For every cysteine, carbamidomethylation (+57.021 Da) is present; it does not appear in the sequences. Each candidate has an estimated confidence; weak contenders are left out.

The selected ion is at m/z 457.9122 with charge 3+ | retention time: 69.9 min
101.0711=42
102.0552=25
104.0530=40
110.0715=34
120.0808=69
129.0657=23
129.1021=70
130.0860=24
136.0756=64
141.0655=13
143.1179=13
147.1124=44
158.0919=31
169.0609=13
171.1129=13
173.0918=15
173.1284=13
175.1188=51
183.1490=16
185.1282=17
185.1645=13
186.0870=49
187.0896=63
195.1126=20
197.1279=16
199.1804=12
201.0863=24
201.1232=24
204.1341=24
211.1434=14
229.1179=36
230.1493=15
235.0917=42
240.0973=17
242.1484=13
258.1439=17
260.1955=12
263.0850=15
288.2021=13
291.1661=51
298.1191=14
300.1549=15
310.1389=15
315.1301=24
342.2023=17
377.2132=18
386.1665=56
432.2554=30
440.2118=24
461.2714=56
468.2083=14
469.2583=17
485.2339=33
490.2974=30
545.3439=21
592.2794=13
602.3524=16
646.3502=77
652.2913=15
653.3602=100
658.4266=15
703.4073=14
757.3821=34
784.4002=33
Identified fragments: 147.1124 y1, 204.1341 y2, 291.1661 y3, 461.2714 y5, 646.3502 y7, 186.0870 b2, 315.1301 b3, 386.1665 b4, 485.2339 b5, 129.1021 y1-18, 130.0860 y1-17, 757.3821 y8-17, 169.0609 b2-17, 468.2083 b5-17, 158.0919 a2, 258.1439 internal GLS, 300.1549 internal EAV, 101.0711 imm. Q, 102.0552 imm. E
Proposed peptides: {"NAEAVLQGQGLSGK": "very strong, 99%"}
Mods: none; Chemical formula: C57H98N18O21; Intensity explained: 38%; Bond coverage: 9 of 13; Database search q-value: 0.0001; Taxon: Mus musculus; Measured neutral mass: 1370.715 Da; Order not fixed by the main ion series: N1-A2, L6-Q7, G8-Q9, G10-L11

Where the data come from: Derived from Mus musculus. Sample conditions: material: whole brain lysate immunoprecipitate; treatment: anti-Gαo IP, GDP; dose: 100 µM nucleotide; extract: gel plug in-gel tryptic digest. Digested with trypsin. Measured on Q Exactive Plus (HCD).